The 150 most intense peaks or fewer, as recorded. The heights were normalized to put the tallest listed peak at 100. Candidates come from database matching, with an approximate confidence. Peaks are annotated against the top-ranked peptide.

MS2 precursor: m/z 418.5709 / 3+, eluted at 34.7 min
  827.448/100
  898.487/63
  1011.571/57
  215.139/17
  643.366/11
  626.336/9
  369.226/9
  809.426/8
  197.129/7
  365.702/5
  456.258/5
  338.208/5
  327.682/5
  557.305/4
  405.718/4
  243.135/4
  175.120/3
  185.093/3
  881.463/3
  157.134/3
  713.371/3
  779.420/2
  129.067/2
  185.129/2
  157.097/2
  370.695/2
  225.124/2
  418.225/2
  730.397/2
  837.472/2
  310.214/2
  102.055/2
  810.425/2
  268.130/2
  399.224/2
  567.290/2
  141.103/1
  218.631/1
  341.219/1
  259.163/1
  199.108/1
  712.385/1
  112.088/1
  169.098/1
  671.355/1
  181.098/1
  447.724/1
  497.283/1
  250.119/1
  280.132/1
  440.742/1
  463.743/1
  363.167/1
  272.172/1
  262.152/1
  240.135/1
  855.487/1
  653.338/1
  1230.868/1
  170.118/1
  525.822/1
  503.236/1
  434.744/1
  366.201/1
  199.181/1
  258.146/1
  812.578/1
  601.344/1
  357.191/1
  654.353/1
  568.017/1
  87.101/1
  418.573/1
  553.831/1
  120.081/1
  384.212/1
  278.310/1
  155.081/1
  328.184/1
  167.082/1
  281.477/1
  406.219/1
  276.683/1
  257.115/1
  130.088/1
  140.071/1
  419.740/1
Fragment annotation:
102.055 a1
112.088 Imm-R-NH3
141.103 AP-CO internal
157.097 PS-CO internal
157.134 IA-CO internal
167.082 PS-H2O internal
169.098 AP internal
175.120 y1
185.093 PS internal
185.129 IA internal
215.139 a2
225.124 b2-H2O
243.135 b2
262.152 y2
338.208 b3-H2O
357.191 y6-NH3^2
365.702 y6^2
366.201 y6^2+i
405.718 y7-NH3^2
406.219 y7-NH3^2+i
418.573 precursor^3
440.742 y8-H2O^2
497.283 y9-H2O^2
553.831 y10-H2O^2
626.336 y5-NH3
643.366 y5
653.338 PSPQRS internal
712.385 y6-H2O
713.371 y6-NH3
730.397 y6
827.448 y7
881.463 y8-NH3
898.487 y8
1011.571 y9
Proposed peptide: EIIAPSPQRSR (confidence 99%)
Modified residues: none; Monoisotopic mass: 1252.6888 Da; Intensity explained: 80%; Cleavages seen: 7 of 10; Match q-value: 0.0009; Protein: Eukaryotic translation initiation factor 2-alpha kinase 3 (EIF2AK3, Q9NZJ5); Observed mass: 1252.691 Da; Order taken from the database: E1-I2, P7-R9

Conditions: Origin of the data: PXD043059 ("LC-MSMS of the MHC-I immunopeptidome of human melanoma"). The sample was taken from Homo sapiens. Sample details: extract: MHC class I immunoprecipitated peptides. No enzymatic digestion preceded the measurement of these peptides. The instrument was orbitrap.